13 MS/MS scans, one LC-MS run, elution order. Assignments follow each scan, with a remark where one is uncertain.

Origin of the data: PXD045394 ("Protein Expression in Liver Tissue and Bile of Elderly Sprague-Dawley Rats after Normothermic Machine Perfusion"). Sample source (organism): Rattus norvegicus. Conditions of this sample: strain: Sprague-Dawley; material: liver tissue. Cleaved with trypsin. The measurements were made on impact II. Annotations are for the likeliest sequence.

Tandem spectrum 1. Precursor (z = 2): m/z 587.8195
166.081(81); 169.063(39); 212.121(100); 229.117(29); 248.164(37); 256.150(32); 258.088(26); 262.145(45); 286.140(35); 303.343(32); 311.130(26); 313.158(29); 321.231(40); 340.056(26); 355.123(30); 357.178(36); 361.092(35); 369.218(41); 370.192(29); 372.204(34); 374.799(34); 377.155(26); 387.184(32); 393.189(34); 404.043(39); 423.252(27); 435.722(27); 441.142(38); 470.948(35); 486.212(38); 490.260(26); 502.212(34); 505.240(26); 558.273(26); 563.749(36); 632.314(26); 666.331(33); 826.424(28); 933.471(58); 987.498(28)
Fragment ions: 262.15 y2 +DK, 632.31 y5 +IQE, 933.47 y8 +EAT, 502.21 y4-NH3
Sequences that fit:
1. LKEATIQEDK, 90%

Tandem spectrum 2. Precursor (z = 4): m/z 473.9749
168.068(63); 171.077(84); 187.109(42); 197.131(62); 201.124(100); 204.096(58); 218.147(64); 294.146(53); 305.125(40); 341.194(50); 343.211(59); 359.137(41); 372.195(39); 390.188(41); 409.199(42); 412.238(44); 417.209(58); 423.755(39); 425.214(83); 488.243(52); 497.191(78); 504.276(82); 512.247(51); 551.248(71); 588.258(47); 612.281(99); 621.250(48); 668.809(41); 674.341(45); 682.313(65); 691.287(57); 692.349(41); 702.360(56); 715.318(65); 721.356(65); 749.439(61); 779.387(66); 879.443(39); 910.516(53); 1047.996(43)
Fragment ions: 504.28 y5, 692.35 y7 +TS, 551.25 b5, 674.34 y7-H2O, 715.32 b13-NH3++
Sequences that fit:
1. VGQEHYPNEFTSGDGKK, 60%

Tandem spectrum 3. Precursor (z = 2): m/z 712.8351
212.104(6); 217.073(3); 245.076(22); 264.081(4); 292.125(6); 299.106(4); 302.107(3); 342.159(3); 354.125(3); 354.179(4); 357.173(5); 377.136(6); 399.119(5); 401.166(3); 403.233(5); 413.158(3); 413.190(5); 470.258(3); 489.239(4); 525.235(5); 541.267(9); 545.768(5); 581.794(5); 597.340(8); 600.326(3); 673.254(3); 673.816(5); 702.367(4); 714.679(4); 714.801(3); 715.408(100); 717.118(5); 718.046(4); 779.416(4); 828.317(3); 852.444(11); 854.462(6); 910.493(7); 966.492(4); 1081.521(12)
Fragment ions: 403.23 y5, 597.34 y7 +PP, 852.44 y10 +PTG, 966.49 y12 +GG, 1081.52 y13 +D, 541.27 y13++, 245.08 b2 +DE, 581.79 y14-H2O++, 212.10 internal GGP, 401.17 internal EVDG
Sequences that fit:
1. DEVDGGPTGPPGGAAK, 90%

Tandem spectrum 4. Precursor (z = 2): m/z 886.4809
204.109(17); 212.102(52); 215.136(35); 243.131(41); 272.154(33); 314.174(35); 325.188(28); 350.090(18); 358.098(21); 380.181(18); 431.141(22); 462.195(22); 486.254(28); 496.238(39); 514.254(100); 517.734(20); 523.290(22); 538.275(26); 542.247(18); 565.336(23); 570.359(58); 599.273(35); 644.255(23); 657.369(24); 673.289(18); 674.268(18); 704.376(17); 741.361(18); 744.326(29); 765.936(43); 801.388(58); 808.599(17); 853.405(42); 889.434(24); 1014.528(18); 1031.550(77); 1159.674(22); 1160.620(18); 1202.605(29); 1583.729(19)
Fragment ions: 570.36 y5, 1031.55 y9, 243.13 b2 +EL, 314.17 b3 +A, 514.25 b5 +EA, 1202.61 b11, 1014.53 y9-NH3, 496.24 b5-H2O, 215.14 a2, 486.25 a5, 325.19 internal PNI, 462.20 internal PNYS, 673.29 internal PNYSPN
Sequences that fit:
1. ELAEAVKPNYSPNIVK, 90%

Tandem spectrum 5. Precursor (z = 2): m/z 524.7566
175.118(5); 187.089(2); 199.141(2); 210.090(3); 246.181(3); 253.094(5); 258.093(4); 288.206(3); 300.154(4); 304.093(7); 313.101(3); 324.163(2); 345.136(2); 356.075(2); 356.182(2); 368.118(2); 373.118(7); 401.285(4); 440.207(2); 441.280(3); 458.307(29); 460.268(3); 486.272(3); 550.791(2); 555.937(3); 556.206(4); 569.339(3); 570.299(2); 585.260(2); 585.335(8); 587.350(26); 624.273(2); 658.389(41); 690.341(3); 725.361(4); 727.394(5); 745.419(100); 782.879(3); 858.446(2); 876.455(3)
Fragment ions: 175.12 y1 +R, 288.21 y2 +L, 401.29 y3 +L, 458.31 y4 +G, 587.35 y5 +E, 658.39 y6 +A, 745.42 y7 +S, 876.46 y8 +M, 304.09 b3 +DGM, 441.28 y4-NH3, 569.34 y5-H2O, 858.45 y8-H2O, 373.12 b4-H2O, 300.15 internal EGL, 345.14 internal SAEG
Sequences that fit:
1. DGMSAEGLLR, 99%

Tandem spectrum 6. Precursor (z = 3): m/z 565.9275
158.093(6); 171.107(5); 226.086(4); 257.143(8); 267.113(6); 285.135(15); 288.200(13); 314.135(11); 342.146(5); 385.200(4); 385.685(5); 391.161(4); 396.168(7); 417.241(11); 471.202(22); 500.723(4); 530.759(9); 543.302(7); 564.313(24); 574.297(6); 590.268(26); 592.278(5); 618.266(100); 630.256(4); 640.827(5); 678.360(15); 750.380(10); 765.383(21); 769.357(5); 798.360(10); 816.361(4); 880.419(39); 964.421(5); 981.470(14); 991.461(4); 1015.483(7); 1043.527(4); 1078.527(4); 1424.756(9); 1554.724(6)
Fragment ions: 288.20 y2 +LR, 417.24 y3 +E, 564.31 y4 +F, 678.36 y5 +N, 765.38 y6 +S, 880.42 y7 +D, 981.47 y8 +T, 1078.53 y9 +P, 285.14 b2 +HF, 471.20 b4 +EG, 618.27 b5 +F, 816.36 b7 +PT, 158.09 y1-NH3, 964.42 y8-NH3, 530.76 y9-H2O++, 396.17 b3-H2O, 798.36 b7-H2O, 257.14 a2, 590.27 a5, 314.14 internal PTD, 391.16 internal NFE
Sequences that fit:
1. HFEGFPTDSNFELR, 99%

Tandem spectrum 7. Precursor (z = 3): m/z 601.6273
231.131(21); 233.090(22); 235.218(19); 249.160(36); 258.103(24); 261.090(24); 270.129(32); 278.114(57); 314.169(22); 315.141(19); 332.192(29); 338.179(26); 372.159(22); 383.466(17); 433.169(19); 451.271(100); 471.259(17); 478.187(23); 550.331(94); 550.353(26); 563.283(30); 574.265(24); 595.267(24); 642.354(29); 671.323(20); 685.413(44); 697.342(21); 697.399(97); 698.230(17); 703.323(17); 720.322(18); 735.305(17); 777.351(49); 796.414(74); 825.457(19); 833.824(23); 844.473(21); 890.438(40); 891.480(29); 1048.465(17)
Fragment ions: 338.18 y2 +YR, 451.27 y3 +L, 550.33 y4 +V, 697.40 y5 +F, 825.46 y6 +Q, 278.11 b2 +YN, 478.19 b4 +AE, 720.32 b6 +LE, 261.09 b2-NH3, 314.17 internal AEL
Sequences that fit:
1. YNAELESGNQFVLYR, 99%

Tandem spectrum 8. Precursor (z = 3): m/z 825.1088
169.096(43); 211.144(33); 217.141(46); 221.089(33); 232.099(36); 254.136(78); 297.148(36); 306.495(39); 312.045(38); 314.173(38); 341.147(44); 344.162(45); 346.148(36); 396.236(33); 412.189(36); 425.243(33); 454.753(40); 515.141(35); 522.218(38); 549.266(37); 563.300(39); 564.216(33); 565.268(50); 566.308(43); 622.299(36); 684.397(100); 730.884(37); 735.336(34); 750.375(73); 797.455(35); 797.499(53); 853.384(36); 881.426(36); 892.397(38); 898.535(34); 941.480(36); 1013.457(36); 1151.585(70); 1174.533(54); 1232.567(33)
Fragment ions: 684.40 y6, 797.50 y7 +L, 898.54 y8 +T, 254.14 b5++, 1151.59 b11, 344.16 y3-NH3
Sequences that fit:
1. VHAAQPFTGELPAQQTLPILGER, 60%

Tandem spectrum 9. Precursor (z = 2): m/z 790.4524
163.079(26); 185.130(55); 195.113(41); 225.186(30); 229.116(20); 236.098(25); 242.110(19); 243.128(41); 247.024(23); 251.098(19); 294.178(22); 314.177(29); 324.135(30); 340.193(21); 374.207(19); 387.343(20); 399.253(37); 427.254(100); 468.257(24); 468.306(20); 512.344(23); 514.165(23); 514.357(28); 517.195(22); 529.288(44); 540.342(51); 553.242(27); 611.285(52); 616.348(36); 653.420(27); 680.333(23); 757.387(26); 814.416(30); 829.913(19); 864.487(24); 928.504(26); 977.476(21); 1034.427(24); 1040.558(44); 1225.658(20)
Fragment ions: 529.29 y5, 757.39 y7 +NN, 814.42 y8 +G, 1040.56 y10 +LI, 185.13 b2 +IA, 427.25 b4 +LE, 540.34 b5 +L, 653.42 b6 +L, 512.34 a5
Sequences that fit:
1. IALELLIGNNPEVGK, 99%

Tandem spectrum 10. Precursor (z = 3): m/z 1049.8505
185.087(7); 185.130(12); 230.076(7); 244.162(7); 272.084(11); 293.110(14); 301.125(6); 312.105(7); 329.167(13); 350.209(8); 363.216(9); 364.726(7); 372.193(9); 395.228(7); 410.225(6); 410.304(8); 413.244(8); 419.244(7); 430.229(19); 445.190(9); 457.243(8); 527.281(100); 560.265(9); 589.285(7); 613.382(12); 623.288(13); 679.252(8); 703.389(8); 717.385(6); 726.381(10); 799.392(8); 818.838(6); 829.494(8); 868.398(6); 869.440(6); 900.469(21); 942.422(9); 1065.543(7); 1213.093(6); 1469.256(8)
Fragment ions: 430.23 y4, 527.28 y5 +P, 900.47 y8 +PYI, 185.13 b2 +AL, 413.24 b4 +ID, 560.27 b5 +M[Oxidation], 395.23 b4-H2O
Sequences that fit:
1. ALIDM[Oxidation]YAEGVADLDEIVLHYPYIPPGEK, 60%

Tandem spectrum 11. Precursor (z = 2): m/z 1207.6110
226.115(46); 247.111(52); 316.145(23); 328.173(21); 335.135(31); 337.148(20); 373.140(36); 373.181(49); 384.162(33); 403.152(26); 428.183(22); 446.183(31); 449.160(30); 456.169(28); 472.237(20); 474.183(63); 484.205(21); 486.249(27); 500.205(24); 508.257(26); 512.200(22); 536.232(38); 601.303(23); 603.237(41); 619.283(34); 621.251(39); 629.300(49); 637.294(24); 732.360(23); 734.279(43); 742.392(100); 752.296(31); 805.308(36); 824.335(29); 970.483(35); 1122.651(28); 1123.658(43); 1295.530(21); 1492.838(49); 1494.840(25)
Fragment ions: 1122.65 y9, 1492.84 y13, 474.18 b5, 621.25 b6 +F, 752.30 b7 +M, 456.17 b5-H2O, 603.24 b6-H2O, 734.28 b7-H2O, 805.31 b8-H2O, 637.29 internal PQFYT
Sequences that fit:
1. TADGEFMAVGAIEPQFYTLLLK, 60%

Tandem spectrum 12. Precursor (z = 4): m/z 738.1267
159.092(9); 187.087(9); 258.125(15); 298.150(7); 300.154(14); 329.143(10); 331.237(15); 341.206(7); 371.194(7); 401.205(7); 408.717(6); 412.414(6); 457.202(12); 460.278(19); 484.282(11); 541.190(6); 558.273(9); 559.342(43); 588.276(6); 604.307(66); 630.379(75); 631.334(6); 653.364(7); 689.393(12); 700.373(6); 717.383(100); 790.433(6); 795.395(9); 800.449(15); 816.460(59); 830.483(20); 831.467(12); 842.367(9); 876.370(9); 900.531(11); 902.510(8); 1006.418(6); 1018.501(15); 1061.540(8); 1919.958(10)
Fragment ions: 331.24 y3 +ALK, 460.28 y4 +E, 559.34 y5 +V, 630.38 y6 +A, 816.46 y7 +W, 1919.96 y16, 604.31 b5, 717.38 b6 +L, 830.48 b7 +I, 700.37 b6-NH3, 795.40 b13-NH3++, 689.39 a6, 258.13 internal WA, 300.15 internal EAV, 329.14 internal NVD, 371.19 internal AVEA, 159.09 imm(W)
Sequences that fit:
1. KNVDFLIAEYFEHVEEAVWAVEALK, 90%

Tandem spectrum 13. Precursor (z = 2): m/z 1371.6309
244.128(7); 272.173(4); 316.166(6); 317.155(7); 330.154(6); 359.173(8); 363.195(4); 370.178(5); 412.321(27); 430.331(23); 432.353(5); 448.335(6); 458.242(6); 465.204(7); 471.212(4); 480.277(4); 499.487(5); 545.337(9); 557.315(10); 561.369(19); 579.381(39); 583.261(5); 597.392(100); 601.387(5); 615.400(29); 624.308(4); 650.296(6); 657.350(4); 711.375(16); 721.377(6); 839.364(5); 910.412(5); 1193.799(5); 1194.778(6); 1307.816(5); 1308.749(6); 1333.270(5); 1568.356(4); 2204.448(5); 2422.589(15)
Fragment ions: 839.36 y7, 910.41 y8 +A, 316.17 b3 +MAI, 557.32 b5 +LQ
Sequences that fit:
1. MAILQYVTESMAYMLSANMDQGFK, 60%